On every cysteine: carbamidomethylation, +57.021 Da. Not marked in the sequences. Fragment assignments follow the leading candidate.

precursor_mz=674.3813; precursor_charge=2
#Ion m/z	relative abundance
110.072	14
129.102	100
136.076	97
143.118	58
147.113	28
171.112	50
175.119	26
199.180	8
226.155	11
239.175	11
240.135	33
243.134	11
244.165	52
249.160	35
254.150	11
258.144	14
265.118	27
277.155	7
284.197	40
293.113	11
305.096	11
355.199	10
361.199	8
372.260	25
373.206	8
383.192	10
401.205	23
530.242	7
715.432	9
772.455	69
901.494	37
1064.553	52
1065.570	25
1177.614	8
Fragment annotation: {"129.102": "y1-H2O", "136.076": "Y immonium", "772.455": "y7", "143.118": "a2", "244.165": "y2", "1064.553": "y9", "171.112": "b2", "284.197": "b3", "901.494": "y8", "249.160": "internal-IY-CO", "240.135": "internal-EK-H2O", "147.113": "y1", "265.118": "internal-YE-CO", "372.260": "y3", "401.205": "internal-EGTL", "258.144": "internal-EK", "243.134": "internal-LE", "226.155": "y2-H2O", "293.113": "internal-YE", "355.199": "internal-EKP", "715.432": "y6", "277.155": "internal-IY"}
Candidate: GLIYEGTLEKPK [almost certain]
Share of listed intensity explained: 84%; Order taken from the database: G1-L2, T7-E9

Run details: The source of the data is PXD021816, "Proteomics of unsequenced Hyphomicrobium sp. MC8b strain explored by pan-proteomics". The sample was prepared from Hyphomicrobium sp. MC8b. The sample: strain: MC8b; material: cells; medium: mineral minimal medium; time: exponential phase; genome: PRJEB40967. The sample was digested using trypsin. The mass spectrometer was Q Exactive HF.